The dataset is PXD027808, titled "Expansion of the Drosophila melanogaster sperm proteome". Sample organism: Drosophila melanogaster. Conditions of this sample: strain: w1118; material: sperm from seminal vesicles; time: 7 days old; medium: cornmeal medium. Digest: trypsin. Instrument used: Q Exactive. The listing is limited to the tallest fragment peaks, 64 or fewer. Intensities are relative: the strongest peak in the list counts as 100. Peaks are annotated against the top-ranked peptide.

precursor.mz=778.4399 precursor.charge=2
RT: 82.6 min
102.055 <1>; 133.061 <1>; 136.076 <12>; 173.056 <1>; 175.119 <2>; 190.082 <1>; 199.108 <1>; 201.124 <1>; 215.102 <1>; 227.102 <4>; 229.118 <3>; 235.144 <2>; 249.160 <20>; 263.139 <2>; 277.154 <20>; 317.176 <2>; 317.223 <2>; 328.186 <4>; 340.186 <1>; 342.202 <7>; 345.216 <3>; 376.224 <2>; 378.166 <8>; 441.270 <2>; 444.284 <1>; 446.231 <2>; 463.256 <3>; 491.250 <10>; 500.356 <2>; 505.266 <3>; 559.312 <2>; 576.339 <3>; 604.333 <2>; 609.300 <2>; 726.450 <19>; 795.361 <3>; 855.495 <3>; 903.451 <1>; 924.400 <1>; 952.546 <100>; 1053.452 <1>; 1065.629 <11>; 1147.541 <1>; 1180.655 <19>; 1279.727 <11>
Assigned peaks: 102.055: immonium E | 136.076: immonium Y | 175.119: y1 | 199.108: int(PE-CO) | 201.124: int(DL-CO) | 215.102: int(VD) | 227.102: int(PE) | 229.118: int(DL) | 235.144: int(YV-CO) | 249.160: a2 | 263.139: int(YV) | 277.154: b2 | 328.186: int(VDL) | 340.186: int(LPE) | 342.202: int(EIV) | 376.224: b3 | 378.166: int(YVD) | 463.256: a4 | 491.250: b4 | 500.356: y4 | 576.339: a5 | 604.333: b5 | 726.450: y6 | 855.495: y7 | 952.546: y8 | 1065.629: y9 | 1180.655: y10 | 1279.727: y11
Likeliest peptide: LYVDLPEPEIVLR
Confidence: almost certain
Molecular formula: C73H118N16O21
Theoretical neutral mass: 1554.8657 Da
Error: -0.3 ppm
Backbone bonds with an ion: 8 of 12
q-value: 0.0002
Protein: Dynein, axonemal, heavy chain 3, isoform D (Dnah3, Q9VZ77)
Neutral mass: 1554.865 Da
Probably mixed in: AFVHWYVGEGMEEGEFSEAR [z=3] - 609.300: y5 | 795.361: y7 | 903.451: b7 | 924.400: y8 | 1053.452: y9